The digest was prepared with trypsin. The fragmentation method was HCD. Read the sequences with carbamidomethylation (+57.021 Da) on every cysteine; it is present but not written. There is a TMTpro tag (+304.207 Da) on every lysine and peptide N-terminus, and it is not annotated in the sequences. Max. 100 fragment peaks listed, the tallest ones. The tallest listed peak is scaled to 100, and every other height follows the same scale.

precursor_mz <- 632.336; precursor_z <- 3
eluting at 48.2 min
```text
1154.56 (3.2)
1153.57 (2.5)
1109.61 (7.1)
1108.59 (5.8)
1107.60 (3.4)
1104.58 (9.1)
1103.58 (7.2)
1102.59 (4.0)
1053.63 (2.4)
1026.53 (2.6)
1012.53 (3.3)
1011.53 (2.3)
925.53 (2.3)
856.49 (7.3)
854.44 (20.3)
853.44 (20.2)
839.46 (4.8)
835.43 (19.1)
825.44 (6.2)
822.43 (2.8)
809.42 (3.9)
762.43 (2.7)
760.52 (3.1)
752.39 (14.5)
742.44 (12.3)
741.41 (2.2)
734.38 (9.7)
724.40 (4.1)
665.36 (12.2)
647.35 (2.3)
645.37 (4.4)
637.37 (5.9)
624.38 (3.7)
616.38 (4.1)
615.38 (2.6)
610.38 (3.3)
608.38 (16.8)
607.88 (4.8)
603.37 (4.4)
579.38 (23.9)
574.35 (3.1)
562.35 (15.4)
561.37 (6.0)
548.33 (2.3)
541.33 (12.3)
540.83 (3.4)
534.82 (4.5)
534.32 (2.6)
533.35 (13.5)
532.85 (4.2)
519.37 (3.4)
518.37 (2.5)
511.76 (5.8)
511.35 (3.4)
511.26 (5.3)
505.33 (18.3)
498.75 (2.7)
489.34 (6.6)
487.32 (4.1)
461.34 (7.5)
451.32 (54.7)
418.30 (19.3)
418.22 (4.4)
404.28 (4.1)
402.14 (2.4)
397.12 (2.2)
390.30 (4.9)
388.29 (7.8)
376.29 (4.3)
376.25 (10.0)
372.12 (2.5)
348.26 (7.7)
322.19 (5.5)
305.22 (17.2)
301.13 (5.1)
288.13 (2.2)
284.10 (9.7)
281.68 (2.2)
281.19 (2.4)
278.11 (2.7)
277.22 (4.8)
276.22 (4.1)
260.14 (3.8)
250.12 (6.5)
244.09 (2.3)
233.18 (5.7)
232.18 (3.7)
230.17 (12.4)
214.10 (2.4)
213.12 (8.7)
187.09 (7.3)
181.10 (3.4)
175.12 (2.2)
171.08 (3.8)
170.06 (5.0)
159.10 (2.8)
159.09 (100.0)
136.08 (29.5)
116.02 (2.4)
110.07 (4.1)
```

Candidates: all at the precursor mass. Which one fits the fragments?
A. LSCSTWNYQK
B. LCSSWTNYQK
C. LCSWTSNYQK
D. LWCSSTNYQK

The answer is A. Matched b and y ion counts: 10 for A, 8 for B, 7 for C and 6 for D.

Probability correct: 0.99
Explained peaks:
451.32,y1
579.38,y2
742.44,y3
856.49,y4
418.30,b1
505.33,b2
665.36,b3
752.39,b4
853.44,b5
1153.57,b7
561.37,y2-H2O
562.35,y2-NH3
281.68,y2-NH3^2
839.46,y4-NH3
487.32,b2-H2O
647.35,b3-H2O
734.38,b4-H2O
835.43,b5-H2O
390.30,a1
637.37,a3
724.40,a4
825.44,a5
250.12,int. NY-CO
260.14,int. TW-CO
278.11,int. NY
288.13,int. TW
301.13,int. WN
136.08,Y immonium
159.09,W immonium
305.22,cleaved tag
854.44,b5 M+1
1154.56,b7 M+1